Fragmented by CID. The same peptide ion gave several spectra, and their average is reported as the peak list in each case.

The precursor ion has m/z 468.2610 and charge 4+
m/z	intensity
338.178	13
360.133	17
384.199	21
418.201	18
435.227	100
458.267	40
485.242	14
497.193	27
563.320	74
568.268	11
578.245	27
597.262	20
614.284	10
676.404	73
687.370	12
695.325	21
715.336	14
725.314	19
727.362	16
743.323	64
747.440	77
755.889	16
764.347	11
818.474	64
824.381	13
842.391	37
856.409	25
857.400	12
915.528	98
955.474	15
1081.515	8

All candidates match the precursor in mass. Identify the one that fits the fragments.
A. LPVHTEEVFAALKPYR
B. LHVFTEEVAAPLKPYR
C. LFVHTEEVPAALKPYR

Answer: C
Matched b and y ion counts: 6 for A, 10 for B and 13 for C.

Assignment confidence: almost certain, 99%
Identified fragments:
- 338.178: y(2)
- 360.133: internal-TEE
- 384.199: internal-FVH
- 418.201: y(3)-NH3
- 435.227: y(3)
- 458.267: y(8)^2
- 485.242: internal-FVHT
- 497.193: internal-HTEE
- 563.320: y(4)
- 676.404: y(5)
- 687.370: y(12)^2
- 727.362: b(6)
- 747.440: y(6)
- 755.889: y(13)^2
- 818.474: y(7)
- 856.409: b(7)
- 857.400: b(7) M+1
- 915.528: y(8)
- 955.474: b(8)